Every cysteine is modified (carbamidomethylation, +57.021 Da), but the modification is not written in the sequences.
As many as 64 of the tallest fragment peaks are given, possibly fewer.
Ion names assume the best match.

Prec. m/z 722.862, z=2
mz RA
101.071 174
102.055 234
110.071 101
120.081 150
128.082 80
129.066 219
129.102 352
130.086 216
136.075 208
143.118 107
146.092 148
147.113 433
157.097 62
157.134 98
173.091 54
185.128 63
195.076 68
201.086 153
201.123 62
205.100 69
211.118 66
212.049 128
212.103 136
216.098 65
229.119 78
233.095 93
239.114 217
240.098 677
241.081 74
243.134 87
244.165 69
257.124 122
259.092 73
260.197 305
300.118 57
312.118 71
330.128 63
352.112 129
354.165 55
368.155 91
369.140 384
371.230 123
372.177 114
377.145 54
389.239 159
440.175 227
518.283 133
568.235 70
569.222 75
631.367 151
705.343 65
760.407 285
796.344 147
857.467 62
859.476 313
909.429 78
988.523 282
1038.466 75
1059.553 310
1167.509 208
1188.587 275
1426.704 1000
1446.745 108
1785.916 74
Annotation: y1 (147.11), y2 (260.20), y3 (389.24), y4 (518.28), y5 (631.37), y6 (760.41), y7 (859.48), y8 (988.52), y9 (1059.55), y10 (1188.59), b2 (257.12), y1-H2O (129.10), y1-NH3 (130.09), y3-H2O (371.23), b2-H2O (239.11), b2-NH3 (240.10), b3-H2O (368.16), b3-NH3 (369.14), b4-NH3 (440.18), b5-H2O (568.24), b5-NH3 (569.22), b7-H2O (796.34), b8-H2O (909.43), b9-H2O (1038.47), b10-H2O (1167.51), a1 (101.07), internal EA-CO (173.09), internal EA (201.09), internal EV-CO (201.12), internal EV (229.12), internal EE-H2O (241.08), internal EL (243.13), internal EE (259.09), internal EAE-H2O (312.12), internal EAE (330.13), internal ELE-H2O (354.17), internal ELE (372.18), imm. E (102.06)
Possible sequences:
  QQEAEVELEELK (99%)
Chemical formula: C61H101N15O25
Theoretical neutral mass: 1443.7093 Da
Intensity explained: 67%
Bonds covered: 10 of 11
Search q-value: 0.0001
Source protein: Caldesmon 1a isoform X1 (cald1a, A0AC58J5D2)
Taxon: Danio rerio
Measured neutral mass: 1443.709 Da
Stretches of unproven order: none

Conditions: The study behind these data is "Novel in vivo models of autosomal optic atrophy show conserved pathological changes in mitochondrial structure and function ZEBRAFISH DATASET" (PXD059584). The origin of the sample is Danio rerio. Sample conditions: material: larval heads. Cleavage enzyme: trypsin. The mass spectrometer used for acquisition was Q Exactive. Charge deconvolution was applied to those fragments whose charge was readable.